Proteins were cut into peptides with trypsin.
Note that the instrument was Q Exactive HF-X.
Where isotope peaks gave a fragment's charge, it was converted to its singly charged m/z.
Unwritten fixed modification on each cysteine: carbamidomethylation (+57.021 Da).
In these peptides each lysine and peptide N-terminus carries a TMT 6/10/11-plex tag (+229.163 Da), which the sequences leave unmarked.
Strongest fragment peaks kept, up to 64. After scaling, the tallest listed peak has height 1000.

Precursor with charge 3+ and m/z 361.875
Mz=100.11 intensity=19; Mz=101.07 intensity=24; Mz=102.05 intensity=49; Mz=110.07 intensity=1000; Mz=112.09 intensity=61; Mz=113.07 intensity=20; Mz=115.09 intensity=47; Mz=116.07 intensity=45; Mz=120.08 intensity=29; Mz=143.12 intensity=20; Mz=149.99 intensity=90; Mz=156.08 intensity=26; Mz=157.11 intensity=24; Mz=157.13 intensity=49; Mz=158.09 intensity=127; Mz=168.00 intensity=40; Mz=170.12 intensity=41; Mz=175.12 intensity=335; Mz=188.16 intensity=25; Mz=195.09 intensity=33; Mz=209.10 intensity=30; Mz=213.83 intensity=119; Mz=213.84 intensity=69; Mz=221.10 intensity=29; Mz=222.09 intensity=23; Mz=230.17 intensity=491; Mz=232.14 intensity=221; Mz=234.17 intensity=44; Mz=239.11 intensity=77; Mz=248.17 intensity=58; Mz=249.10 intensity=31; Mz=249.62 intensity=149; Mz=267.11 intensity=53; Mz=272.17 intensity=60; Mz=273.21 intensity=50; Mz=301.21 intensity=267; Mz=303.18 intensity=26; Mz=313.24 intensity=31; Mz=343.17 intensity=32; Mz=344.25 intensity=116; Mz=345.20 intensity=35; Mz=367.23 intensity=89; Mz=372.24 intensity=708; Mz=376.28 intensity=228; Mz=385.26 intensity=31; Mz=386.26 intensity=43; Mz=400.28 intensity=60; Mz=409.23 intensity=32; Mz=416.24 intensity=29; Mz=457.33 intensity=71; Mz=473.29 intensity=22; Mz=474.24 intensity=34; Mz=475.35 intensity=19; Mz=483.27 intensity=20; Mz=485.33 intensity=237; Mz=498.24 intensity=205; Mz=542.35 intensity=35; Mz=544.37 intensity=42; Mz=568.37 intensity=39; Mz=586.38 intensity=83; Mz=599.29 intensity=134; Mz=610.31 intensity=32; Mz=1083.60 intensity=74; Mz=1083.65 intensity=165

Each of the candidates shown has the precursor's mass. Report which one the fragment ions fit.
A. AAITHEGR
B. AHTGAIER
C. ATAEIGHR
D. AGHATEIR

Choice A (AAITHEGR). Matches among the b and y ions: 9 for A, 2 for B, 3 for C and 2 for D.

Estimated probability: 98%
Fragment matches:
imm(E): 102.05
imm(H): 110.07
imm(R-NH3): 112.09
y1-H2O+: 157.11
y1-NH3+: 158.09
y1+: 175.12
int TH-H2O: 221.10
intact tag: 230.17
y2+: 232.14
int TH: 239.11
int HE-H2O: 249.10
y4++: 249.62
int HE: 267.11
a1+: 273.21
b1+: 301.21
y3-H2O+: 343.17
a2+: 344.25
b2+: 372.24
a3+: 457.33
b3+: 485.33
y4+: 498.24
b4-H2O+: 568.37
b4+: 586.38
y5+: 599.29